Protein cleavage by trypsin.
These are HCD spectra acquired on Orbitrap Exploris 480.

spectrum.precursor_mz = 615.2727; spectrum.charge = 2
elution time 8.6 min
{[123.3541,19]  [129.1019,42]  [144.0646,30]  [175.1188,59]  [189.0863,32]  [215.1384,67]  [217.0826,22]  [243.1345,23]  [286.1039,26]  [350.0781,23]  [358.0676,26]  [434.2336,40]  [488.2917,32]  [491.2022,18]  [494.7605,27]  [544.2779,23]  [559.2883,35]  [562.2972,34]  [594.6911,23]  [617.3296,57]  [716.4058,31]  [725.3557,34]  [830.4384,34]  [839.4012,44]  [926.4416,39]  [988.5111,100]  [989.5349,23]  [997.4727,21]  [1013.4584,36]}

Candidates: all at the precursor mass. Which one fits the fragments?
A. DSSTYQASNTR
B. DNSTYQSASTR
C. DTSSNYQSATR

Option C.

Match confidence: confident
Fragment assignments: y1 at 175.1188 | y4 at 434.2336 | y5 at 562.2972 | y6 at 725.3557 | y7 at 839.4012 | y8 at 926.4416 | y9 at 1013.4584 | b2 at 217.0826 | y5-H2O at 544.2779 | b3-H2O at 286.1039 | a2 at 189.0863